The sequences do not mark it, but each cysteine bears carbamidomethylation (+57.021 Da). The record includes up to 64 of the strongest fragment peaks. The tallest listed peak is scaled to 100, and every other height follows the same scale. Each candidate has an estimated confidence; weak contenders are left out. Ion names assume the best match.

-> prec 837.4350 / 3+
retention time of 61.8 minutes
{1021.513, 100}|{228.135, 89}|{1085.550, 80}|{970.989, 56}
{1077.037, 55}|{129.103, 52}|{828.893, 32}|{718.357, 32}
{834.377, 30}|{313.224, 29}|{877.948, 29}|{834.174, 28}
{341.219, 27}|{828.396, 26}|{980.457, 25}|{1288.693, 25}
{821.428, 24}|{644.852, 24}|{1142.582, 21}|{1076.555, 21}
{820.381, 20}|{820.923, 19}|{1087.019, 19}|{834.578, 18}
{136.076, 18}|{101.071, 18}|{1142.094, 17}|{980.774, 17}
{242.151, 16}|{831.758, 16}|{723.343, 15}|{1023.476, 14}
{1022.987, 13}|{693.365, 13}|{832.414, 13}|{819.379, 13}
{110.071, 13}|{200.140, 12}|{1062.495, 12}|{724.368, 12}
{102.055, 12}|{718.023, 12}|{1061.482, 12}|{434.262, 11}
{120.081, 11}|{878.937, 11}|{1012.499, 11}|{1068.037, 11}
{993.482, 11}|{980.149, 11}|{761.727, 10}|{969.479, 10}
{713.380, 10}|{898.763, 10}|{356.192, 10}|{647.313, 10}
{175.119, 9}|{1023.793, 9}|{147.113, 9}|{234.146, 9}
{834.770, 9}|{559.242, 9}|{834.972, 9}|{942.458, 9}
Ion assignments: 101.071: Q immonium | 102.055: E immonium | 110.071: H immonium | 129.103: y_1-18 | 147.113: y_1 | 200.140: a_3 | 228.135: b_3 | 234.146: y_2 | 242.151: int(IQ) | 313.224: a_4 | 341.219: b_4 | 434.262: y_4 | 644.852: y_12^2+ | 713.380: y_13^2+ | 761.727: y_20^3+ | 820.923: y_15^2+ | 821.428: y_8 | 831.758: parent-17^3+ | 877.948: y_16^2+ | 970.989: y_17^2+ | 1012.499: y_18-18^2+ | 1021.513: y_18^2+ | 1077.037: y_19-17^2+ | 1085.550: b_10 | 1142.094: y_20^2+ | 1288.693: y_12
Candidate: GGLIQTWNSQHPELKCAGVTVSK
Probability: 99%
Runners-up: none close
Formula: C109H176N32O34S; Error: +3.4 ppm; Matched intensity: 57%; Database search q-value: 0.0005; Observed mass: 2509.283 Da; Order taken from the database: G1-L3, S9-Q10, P12-K15, C16-V19, T20-V21

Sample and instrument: Experimental condition: material: tempeh; extract: SDS lysate, S-Trap tryptic peptides. The protein sample was treated with trypsin for digestion. Mass spectrometer: Orbitrap Exploris 480. Fragmentation method: HCD.